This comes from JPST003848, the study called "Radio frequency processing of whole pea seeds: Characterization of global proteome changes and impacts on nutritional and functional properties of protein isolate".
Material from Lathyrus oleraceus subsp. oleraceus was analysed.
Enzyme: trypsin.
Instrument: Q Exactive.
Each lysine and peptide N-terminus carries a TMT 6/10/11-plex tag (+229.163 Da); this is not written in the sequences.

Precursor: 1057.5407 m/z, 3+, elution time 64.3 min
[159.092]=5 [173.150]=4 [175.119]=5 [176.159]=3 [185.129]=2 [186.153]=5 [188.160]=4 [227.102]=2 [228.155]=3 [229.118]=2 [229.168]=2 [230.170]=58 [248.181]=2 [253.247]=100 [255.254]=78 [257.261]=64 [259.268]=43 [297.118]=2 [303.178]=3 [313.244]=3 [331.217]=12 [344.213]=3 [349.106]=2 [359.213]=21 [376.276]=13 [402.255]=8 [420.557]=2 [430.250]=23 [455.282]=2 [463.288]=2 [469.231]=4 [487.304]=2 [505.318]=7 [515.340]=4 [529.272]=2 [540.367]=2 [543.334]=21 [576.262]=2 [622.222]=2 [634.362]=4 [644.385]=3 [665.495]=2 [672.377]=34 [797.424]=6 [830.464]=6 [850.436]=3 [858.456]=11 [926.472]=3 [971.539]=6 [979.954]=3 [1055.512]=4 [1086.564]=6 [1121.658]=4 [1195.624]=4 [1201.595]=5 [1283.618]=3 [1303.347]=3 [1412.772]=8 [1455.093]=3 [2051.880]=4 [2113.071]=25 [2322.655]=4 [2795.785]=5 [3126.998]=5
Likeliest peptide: EALEWLDDNQSVEKEEYEEK - 0.99
Mods: only the fixed ones; Formula: C131[13C]12H219N28[15N]3O49; Calculated mass: 3169.5912 Da; Error: +2.9 ppm; Matched intensity: 39%; Backbone bonds with an ion: 15 of 19; Protein: Luminal-binding protein 4 (KIW84_070677, A0A9D4ZUW7); Position in protein: 668-687; Observed mass: 3169.600 Da; Residues the ladder does not order: N9-E13
Peak labels:
imm W 159.092
tag ion 230.170
a1 331.217
b1 359.213
y1 376.276
a2 402.255
b2 430.250
y2-H2O 487.304
y2 505.318
a3 515.340
b3 543.334
y3 634.362
a4 644.385
b4 672.377
y4 797.424
a5 830.464
b5 858.456
y5 926.472
b6 971.539
y6 1055.512
b7 1086.564
b8 1201.595
y7 1412.772